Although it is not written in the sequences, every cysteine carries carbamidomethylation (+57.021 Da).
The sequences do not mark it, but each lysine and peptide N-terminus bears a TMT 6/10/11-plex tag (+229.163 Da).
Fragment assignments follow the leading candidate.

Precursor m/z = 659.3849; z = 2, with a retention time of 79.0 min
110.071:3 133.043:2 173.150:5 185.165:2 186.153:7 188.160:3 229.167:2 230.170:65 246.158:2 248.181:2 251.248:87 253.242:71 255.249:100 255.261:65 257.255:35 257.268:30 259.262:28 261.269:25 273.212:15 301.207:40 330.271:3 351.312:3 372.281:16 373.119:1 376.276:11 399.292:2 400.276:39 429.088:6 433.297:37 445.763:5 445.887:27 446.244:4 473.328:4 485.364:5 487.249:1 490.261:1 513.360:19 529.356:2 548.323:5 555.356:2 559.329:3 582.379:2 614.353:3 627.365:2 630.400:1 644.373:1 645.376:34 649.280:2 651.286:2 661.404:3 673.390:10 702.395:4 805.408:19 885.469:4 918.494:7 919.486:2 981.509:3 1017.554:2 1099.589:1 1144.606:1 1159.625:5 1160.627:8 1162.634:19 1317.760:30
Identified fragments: 376.276 (y1 +K), 433.297 (y2 +G), 548.323 (y3 +D), 645.376 (y4 +P), 805.408 (y5 +C), 918.494 (y6 +I), 1017.554 (y7 +V), 301.207 (b1 +A), 400.276 (b2 +V), 513.360 (b3 +I), 673.390 (b4 +C), 885.469 (b6 +PD), 627.365 (y4-H2O), 273.212 (a1), 372.281 (a2), 485.364 (a3), 1317.760 (precursor), 373.119 (CPD internal), 133.043 (imm. C(cam)), 230.170 (tag ion)
Call: AVICPDGK [0.99]
Calculated mass: 1316.7528 Da; Mass error: +1.9 ppm; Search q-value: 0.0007; From protein: Granulin b (A0A3Q2DTQ9); Position in protein: 169-176; Observed mass: 1316.755 Da; Termini: one end was not made by the enzyme

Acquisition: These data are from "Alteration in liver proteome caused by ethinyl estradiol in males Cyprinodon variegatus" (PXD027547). Sample from Cyprinodon variegatus. Sample conditions: run type: fraction series; material: liver; sex: male; TMT mix: 5 ethinyl estradiol 100 ng/L pools and 5 solvent control (DMSO) pools; time: 7 days exposure. Digested with trypsin. Mass spectrometer: LTQ Orbitrap Elite.